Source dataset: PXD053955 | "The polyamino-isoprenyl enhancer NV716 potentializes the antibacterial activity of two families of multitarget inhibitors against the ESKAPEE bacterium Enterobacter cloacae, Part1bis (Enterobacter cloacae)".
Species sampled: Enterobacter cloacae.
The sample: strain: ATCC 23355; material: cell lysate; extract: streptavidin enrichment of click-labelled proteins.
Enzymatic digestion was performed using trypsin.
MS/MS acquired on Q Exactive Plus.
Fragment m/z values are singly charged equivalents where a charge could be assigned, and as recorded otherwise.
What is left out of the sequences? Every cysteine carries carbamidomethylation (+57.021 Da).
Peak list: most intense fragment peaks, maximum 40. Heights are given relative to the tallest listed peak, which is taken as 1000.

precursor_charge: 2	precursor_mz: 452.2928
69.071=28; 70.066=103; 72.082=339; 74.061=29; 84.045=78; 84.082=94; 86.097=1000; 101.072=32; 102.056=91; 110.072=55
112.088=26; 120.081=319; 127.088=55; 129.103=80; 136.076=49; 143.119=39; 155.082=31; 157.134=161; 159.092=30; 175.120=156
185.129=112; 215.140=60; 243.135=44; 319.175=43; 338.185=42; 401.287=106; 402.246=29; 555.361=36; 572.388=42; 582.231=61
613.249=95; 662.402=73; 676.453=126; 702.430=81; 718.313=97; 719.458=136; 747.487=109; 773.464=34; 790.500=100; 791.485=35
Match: IAFK[Carbamyl]IIR [very likely]
Mods: carbamylation on K4; Elemental formula: C43H74N12O9; Precursor error: +1.0 ppm; Backbone bonds with an ion: 5 of 6; Protein: Desmoglein-1 (DSG1, Q02413); Location: 194-200; Protein's organism: Homo sapiens; Order not shown by the fragments: none
Labelled peaks:
- imm. L/I, 86.097
- imm. R-NH3, 112.088
- imm. F, 120.081
- a2, 157.134
- y1, 175.120
- b2, 185.129
- int FK[Carbamyl], 319.175
- y3, 401.287
- y4-NH3, 555.361
- y4, 572.388
- y5-NH3, 702.430
- y5, 719.458
- y6-NH3, 773.464
- y6, 790.500